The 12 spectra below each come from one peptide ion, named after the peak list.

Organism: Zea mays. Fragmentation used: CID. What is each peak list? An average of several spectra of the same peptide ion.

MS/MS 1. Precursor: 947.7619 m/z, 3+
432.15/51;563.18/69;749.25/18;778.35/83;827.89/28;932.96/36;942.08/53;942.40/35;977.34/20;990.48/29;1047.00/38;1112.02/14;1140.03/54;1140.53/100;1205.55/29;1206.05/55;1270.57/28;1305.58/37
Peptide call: AC[Carbamidomethyl]AEMGENNPIVSIHDQGAGGNC[Carbamidomethyl]NVVK
Conf.: fairly high
Alternative assignments: none close
Fragment matches: 778.35 (y15++), 827.89 (y16++), 932.96 (y18++), 1047.00 (y20++), 1140.03 (y22++), 1205.55 (y23++), 1305.58 (y25++), 432.15 (b4), 563.18 (b5), 749.25 (b7), 977.34 (b9), 942.08 (p-NH3+++), 942.40 (p-NH3+++ iso1), 1140.53 (y22++ iso1), 1206.05 (y23++ iso1)

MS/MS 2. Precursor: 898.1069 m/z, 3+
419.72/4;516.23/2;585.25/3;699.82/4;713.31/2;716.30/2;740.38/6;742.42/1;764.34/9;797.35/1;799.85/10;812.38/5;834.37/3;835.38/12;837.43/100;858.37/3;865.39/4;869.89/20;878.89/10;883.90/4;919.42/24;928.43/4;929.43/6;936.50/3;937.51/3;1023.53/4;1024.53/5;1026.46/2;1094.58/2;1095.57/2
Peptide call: AQQEQQVKEEEAEAASVPPPQAAEK
Conf.: fairly high
Alternative assignments: none close
Fragment matches: 740.38 (y7), 837.43 (y8), 936.50 (y9), 1023.53 (y10), 1094.58 (y11), 585.25 (b5), 713.31 (b6), 812.38 (b7), 699.82 (b12++), 764.34 (b13++), 799.85 (b14++), 835.38 (b15++), 878.89 (b16++), 928.43 (b17++), 869.89 (b16-H2O++), 919.42 (b17-H2O++), 516.23 (int. KEEE), 937.51 (y9 iso1), 1024.53 (y10 iso1), 1095.57 (y11 iso1)

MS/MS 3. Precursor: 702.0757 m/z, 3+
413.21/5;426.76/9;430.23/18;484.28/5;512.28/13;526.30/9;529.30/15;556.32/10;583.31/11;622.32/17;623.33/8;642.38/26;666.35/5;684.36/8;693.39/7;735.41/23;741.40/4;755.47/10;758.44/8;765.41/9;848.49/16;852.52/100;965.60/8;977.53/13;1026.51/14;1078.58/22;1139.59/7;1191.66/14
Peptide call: AAAAAGVATVQDLLPLLVPSAR
Conf.: high
Alternative assignments: none close
Fragment matches: 430.23 (y4), 529.30 (y5), 642.38 (y6), 755.47 (y7), 852.52 (y8), 426.76 (y8++), 965.60 (y9), 413.21 (b6), 512.28 (b7), 583.31 (b8), 684.36 (b9), 1026.51 (b12), 1139.59 (b13), 666.35 (b9-H2O), 765.41 (b10-H2O), 484.28 (a7)

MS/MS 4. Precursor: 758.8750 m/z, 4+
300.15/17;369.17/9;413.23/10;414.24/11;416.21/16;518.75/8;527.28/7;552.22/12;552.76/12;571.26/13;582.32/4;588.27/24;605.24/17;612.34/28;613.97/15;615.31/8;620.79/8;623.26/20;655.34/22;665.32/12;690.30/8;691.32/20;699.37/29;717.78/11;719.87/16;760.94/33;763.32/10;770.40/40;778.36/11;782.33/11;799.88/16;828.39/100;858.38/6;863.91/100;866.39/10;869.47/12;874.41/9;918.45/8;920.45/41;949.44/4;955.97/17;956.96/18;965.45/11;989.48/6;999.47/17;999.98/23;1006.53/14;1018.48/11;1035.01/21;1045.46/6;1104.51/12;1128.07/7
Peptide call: ADLLDYSSVASAIAGC[Carbamidomethyl]EGVFHVASPVPSGR
Conf.: high
Alternative assignments: none close
Fragment matches: 416.21 (y4), 612.34 (y6), 699.37 (y7), 770.40 (y8), 869.47 (y9), 1006.53 (y10), 655.34 (y13++), 719.87 (y14++), 799.88 (y15++), 828.39 (y16++), 863.91 (y17++), 920.45 (y18++), 613.97 (y18+++), 955.97 (y19++), 999.47 (y20++), 1035.01 (y21++), 300.15 (b3), 413.23 (b4), 691.32 (b6), 778.36 (b7), 1104.51 (b11-H2O), 999.98 (y20++ iso1)

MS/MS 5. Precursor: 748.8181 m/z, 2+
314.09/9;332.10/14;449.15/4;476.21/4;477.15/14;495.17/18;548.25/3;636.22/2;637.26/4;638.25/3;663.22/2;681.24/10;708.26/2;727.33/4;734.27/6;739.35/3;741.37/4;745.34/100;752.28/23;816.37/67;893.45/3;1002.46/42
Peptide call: DDTYWAPTAEDGR
Conf.: fairly high
Alternative assignments: none close
Fragment matches: 476.21 (y4), 745.34 (y7), 816.37 (y8), 1002.46 (y9), 332.10 (b3), 495.17 (b4), 681.24 (b5), 752.28 (b6), 727.33 (y7-H2O), 314.09 (b3-H2O), 477.15 (b4-H2O), 663.22 (b5-H2O), 734.27 (b6-H2O)

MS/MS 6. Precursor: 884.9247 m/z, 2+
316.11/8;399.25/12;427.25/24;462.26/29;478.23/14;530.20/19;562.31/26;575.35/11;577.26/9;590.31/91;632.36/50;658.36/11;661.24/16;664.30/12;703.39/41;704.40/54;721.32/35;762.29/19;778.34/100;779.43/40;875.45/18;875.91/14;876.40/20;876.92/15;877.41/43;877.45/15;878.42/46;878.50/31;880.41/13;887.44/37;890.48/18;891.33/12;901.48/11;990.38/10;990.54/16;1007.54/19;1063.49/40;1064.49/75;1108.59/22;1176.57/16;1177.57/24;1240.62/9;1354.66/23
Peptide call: AEDVDMTEVFGITVSR
Conf.: high
Alternative assignments: none close
Taxon: Zea mays
Fragment matches: 462.26 (y4), 575.35 (y5), 632.36 (y6), 779.43 (y7), 878.50 (y8), 1007.54 (y9), 1108.59 (y10), 1354.66 (y12), 316.11 (b3), 530.20 (b5), 661.24 (b6), 762.29 (b7), 891.33 (b8), 990.38 (b9), 875.91 (p-H2O++), 876.40 (p-NH3++)

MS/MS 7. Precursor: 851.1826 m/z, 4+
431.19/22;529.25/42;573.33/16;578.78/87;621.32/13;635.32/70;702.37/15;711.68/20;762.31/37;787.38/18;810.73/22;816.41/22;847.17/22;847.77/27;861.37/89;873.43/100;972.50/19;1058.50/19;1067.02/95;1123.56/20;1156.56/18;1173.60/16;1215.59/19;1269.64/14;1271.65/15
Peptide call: ASEHAEHVPVVIPIAAEHEDLNAVGNEDALVR
Conf.: fairly high
Alternative assignments: none close
Fragment matches: 573.33 (y5), 702.37 (y6), 816.41 (y7), 873.43 (y8), 972.50 (y9), 1067.02 (y20++), 711.68 (y20+++), 1123.56 (y21++), 847.77 (y24+++), 762.31 (b7), 861.37 (b8), 431.19 (b8++), 529.25 (b10++), 1156.56 (b11), 578.78 (b11++), 1269.64 (b12), 635.32 (b12++), 1215.59 (b23++), 810.73 (b23+++), 1058.50 (y20-NH3++)

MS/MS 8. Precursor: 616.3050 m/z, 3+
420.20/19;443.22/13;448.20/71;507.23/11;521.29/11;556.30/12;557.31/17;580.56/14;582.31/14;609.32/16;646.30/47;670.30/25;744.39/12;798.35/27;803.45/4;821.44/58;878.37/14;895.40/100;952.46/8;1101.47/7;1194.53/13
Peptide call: AIATQAPPAMPQYSSGEK
Conf.: fairly high
Alternative assignments: none close
Fragment matches: 420.20 (y4), 507.23 (y5), 670.30 (y6), 798.35 (y7), 895.40 (y8), 448.20 (y8++), 1194.53 (y11), 646.30 (y12++), 556.30 (b6), 821.44 (b9), 952.46 (b10), 878.37 (y8-NH3)

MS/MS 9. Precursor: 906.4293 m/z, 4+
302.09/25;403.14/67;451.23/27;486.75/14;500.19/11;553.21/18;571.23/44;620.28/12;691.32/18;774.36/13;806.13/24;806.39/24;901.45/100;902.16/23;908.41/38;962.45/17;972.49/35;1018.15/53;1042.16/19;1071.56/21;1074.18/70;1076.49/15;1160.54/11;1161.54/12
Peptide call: ADDTPAPAPMEEDEKETEKPAEAVVAPLAQSEEK
Conf.: fairly high
Alternative assignments: none close
Fragment matches: 620.28 (y5), 691.32 (y6), 901.45 (y8), 451.23 (y8++), 972.49 (y9), 486.75 (y9++), 1071.56 (y10), 1018.15 (y28+++), 1074.18 (y30+++), 302.09 (b3), 403.14 (b4), 500.19 (b5), 571.23 (b6), 553.21 (b6-H2O), 902.16 (p-NH3++++)

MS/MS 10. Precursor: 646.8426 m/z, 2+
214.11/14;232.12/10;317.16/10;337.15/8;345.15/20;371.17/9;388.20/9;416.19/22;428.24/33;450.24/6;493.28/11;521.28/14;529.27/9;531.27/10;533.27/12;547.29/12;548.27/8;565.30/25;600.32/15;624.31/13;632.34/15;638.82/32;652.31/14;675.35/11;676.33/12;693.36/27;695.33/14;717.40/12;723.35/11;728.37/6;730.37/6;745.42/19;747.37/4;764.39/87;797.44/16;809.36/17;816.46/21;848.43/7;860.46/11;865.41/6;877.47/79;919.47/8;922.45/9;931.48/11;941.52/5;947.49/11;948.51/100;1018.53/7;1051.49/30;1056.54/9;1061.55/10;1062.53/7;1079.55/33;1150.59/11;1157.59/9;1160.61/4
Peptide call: AAAMALAQHPVVN
Conf.: high
Alternative assignments: none close
Fragment matches: 232.12 (y2), 428.24 (y4), 565.30 (y5), 693.36 (y6), 764.39 (y7), 877.47 (y8), 948.51 (y9), 1079.55 (y10), 1150.59 (y11), 214.11 (b3), 345.15 (b4), 416.19 (b5), 529.27 (b6), 600.32 (b7), 728.37 (b8), 865.41 (b9), 1061.55 (b11), 531.27 (b11++), 1160.61 (b12), 548.27 (y5-NH3), 676.33 (y6-NH3), 747.37 (y7-NH3), 860.46 (y8-NH3), 931.48 (y9-NH3), 1062.53 (y10-NH3), 317.16 (a4), 388.20 (a5), 337.15 (int. AQH), 450.24 (int. LAQH)

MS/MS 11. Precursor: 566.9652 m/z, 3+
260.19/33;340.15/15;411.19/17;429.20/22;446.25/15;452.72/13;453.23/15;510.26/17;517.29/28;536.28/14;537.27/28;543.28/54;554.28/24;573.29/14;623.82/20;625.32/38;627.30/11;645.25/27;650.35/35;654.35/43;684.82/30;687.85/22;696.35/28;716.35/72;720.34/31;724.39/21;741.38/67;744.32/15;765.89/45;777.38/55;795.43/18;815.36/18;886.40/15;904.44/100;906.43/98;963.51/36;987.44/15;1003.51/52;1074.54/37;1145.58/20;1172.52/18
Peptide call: APVGGATAAVYSHAADLK
Conf.: high
Alternative assignments: none close
Fragment matches: 260.19 (y2), 446.25 (y4), 517.29 (y5), 654.35 (y6), 741.38 (y7), 904.44 (y8), 452.72 (y8++), 1003.51 (y9), 1074.54 (y10), 1145.58 (y11), 573.29 (y11++), 623.82 (y12++), 687.85 (y14++), 716.35 (y15++), 765.89 (y16++), 543.28 (y17+++), 554.28 (b7), 625.32 (b8), 696.35 (b9), 795.43 (b10), 627.30 (b14++), 720.34 (b16++), 536.28 (b7-H2O)

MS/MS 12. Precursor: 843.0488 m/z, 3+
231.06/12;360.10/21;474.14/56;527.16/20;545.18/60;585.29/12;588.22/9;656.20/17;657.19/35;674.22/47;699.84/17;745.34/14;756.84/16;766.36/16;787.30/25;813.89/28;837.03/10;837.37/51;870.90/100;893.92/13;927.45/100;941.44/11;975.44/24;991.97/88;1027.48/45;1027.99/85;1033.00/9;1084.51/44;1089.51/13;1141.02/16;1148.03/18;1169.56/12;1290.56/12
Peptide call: DDENAELDIDDIDIDDNPQKPK
Conf.: fairly high
Alternative assignments: none close
Fragment matches: 941.44 (y8), 1169.56 (y10), 585.29 (y10++), 756.84 (y13++), 870.90 (y15++), 927.45 (y16++), 991.97 (y17++), 1027.48 (y18++), 1084.51 (y19++), 766.36 (y20+++), 231.06 (b2), 360.10 (b3), 474.14 (b4), 545.18 (b5), 674.22 (b6), 787.30 (b7), 527.16 (b5-H2O), 656.20 (b6-H2O), 657.19 (b6-NH3), 837.03 (p-H2O+++), 837.37 (p-NH3+++), 1027.99 (y18++ iso1)